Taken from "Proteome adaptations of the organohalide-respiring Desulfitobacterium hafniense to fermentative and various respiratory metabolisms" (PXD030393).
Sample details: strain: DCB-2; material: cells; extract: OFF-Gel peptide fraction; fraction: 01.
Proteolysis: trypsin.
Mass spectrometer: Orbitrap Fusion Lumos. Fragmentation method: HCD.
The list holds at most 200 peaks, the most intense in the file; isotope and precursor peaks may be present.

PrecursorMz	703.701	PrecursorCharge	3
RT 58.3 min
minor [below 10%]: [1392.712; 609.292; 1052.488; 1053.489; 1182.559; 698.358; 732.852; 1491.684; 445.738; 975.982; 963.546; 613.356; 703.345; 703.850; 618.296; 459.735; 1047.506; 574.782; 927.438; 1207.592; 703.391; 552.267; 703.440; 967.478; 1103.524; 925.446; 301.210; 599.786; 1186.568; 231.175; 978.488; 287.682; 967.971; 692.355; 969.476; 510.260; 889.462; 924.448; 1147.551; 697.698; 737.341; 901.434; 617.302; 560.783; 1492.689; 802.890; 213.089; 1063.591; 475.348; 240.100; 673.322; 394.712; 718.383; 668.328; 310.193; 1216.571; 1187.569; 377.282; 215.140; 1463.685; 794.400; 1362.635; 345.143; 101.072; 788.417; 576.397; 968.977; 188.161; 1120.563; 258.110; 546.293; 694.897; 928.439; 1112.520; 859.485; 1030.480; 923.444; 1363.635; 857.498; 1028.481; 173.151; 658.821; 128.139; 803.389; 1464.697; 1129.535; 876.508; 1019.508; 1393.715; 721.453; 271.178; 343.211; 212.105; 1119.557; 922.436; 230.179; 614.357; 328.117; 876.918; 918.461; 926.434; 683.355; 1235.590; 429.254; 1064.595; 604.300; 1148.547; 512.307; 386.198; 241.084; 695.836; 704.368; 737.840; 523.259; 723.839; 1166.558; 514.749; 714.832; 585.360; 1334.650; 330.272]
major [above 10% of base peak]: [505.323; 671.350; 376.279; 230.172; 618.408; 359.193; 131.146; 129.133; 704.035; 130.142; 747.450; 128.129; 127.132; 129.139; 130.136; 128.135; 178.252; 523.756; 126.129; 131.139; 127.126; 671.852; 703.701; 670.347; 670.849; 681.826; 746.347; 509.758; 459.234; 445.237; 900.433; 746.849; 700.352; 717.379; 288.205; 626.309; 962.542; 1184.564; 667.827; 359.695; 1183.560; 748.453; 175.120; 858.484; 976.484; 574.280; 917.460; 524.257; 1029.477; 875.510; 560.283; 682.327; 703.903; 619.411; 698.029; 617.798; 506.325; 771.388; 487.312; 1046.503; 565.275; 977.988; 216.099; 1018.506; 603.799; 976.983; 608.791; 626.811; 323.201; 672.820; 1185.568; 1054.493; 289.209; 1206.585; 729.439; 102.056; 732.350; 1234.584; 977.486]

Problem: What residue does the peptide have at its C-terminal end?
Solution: That is lysine (K).

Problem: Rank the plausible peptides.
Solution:
* (tmt)-SREDAEQ(deam)TSQEIEK(tmt) (prob. 99%)

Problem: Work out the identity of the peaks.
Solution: 376.279 = y1, 505.323 = y2, 618.408 = y3, 747.450 = y4, 875.510 = y5, 962.542 = y6, 1063.591 = y7, 1392.712 = y10, 717.379 = b4, 359.193 = b4²⁺, 788.417 = b5, 394.712 = b5²⁺, 917.460 = b6, 459.234 = b6²⁺, 1046.503 = b7, 523.756 = b7²⁺, 1147.551 = b8, 574.280 = b8²⁺, 1234.584 = b9, 617.798 = b9²⁺, 1362.635 = b10, 681.826 = b10²⁺, 1491.684 = b11, 746.347 = b11²⁺, 802.890 = b12²⁺, 487.312 = y2-H2O, 729.439 = y4-H2O, 857.498 = y5-H2O, 858.484 = y5-NH3, 429.254 = y5-H2O²⁺, 700.352 = b4-NH3, 771.388 = b5-NH3, 386.198 = b5-NH3²⁺, 900.433 = b6-NH3, 1029.477 = b7-NH3, 514.749 = b7-H2O²⁺, 1129.535 = b8-H2O, 565.275 = b8-H2O²⁺, 1216.571 = b9-H2O, 608.791 = b9-H2O²⁺, 672.820 = b10-H2O²⁺, 737.341 = b11-H2O²⁺, 889.462 = a6, 1018.506 = a7, 1119.557 = a8, 1206.585 = a9, 1334.650 = a10, 1463.685 = a11, 697.698 = precursor-H2O³⁺, 698.029 = precursor-NH3³⁺, 703.701 = precursor³⁺, 216.099 = internal-SQ, 240.100 = internal-QE-H2O, 258.110 = internal-QE, 345.143 = internal-SQE, 101.072 = imm(Q), 102.056 = imm(E), 230.172 = cleaved tag, 126.129 = tag reporter, 127.126 = tag reporter, 127.132 = tag reporter, 128.129 = tag reporter, 128.135 = tag reporter, 128.139 = tag reporter, 129.133 = tag reporter, 129.139 = tag reporter, 130.136 = tag reporter, 130.142 = tag reporter, 131.139 = tag reporter, 131.146 = tag reporter, 231.175 = cleaved tag isotope, 359.695 = b4²⁺ isotope, 377.282 = y1 isotope, 459.735 = b6²⁺ isotope, 506.325 = y2 isotope, 524.257 = b7²⁺ isotope, 574.782 = b8²⁺ isotope, 609.292 = b9-H2O²⁺ isotope, 618.296 = b9²⁺ isotope, 619.411 = y3 isotope, 673.322 = b10-H2O²⁺ isotope, 682.327 = b10²⁺ isotope, 698.358 = precursor-NH3³⁺ isotope, 704.035 = precursor³⁺ isotope, 704.368 = precursor³⁺ 2nd isotope, 718.383 = b4 isotope, 737.840 = b11-H2O²⁺ isotope, 746.849 = b11²⁺ isotope, 748.453 = y4 isotope, 803.389 = b12²⁺ isotope, 859.485 = y5-NH3 isotope, 876.508 = y5 isotope, 901.434 = b6-NH3 isotope, 918.461 = b6 isotope, 963.546 = y6 isotope, 1019.508 = a7 isotope, 1030.480 = b7-NH3 isotope, 1047.506 = b7 isotope, 1064.595 = y7 isotope, 1120.563 = a8 isotope, 1148.547 = b8 isotope, 1207.592 = a9 isotope, 1235.590 = b9 isotope, 1363.635 = b10 isotope, 1393.715 = y10 isotope, 1464.697 = a11 isotope, 1492.689 = b11 isotope

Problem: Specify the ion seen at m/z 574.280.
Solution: The ion b8²⁺ accounts for m/z 574.280: the first 8 residues (SREDAEQT), charge 2+.

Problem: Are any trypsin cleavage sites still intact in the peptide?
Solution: The count is 1, after R2.